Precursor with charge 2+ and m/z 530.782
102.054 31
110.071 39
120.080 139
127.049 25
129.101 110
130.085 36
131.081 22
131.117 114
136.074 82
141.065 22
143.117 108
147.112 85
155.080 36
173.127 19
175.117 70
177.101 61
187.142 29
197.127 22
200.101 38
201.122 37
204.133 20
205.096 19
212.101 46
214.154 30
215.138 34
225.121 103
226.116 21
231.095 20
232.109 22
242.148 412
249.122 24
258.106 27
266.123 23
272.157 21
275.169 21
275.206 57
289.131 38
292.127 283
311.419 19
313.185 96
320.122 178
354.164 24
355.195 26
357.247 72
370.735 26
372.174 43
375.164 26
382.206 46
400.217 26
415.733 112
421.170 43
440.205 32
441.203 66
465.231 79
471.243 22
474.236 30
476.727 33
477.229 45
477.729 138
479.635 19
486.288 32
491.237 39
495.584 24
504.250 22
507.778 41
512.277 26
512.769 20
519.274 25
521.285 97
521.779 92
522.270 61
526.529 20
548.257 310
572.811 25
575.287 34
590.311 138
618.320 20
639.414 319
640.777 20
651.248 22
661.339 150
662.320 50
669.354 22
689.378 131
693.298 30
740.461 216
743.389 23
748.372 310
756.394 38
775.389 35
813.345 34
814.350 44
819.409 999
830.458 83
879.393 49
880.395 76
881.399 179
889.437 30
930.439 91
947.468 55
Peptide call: IQASLGGC[Carbamidomethyl]VR [secure, 99%]
Mods: carbamidomethylation on C8
Molecular formula: C43H77N15O14S
Calculated monoisotopic mass: 1059.5495 Da
Matched intensity: 39%
Fragment matches: y1 175.117; a2 214.154; b2-NH3 225.121; b2 242.148; int(ASL) 272.157; b3 313.185; b4-H2O 382.206; b4 400.217; y9-H2O 2+ 465.231; y9 2+ 474.236; y4 491.237; precursor-NH3 2+ 522.270; y5 548.257; y6 661.339; y7 748.372; y8 819.409; y9-NH3 930.439; y9 947.468

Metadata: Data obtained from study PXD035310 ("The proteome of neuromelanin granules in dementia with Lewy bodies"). Organism of origin: Homo sapiens. Peptides were generated by digestion with trypsin. The instrument was Orbitrap Fusion Lumos, and the fragmentation method was HCD.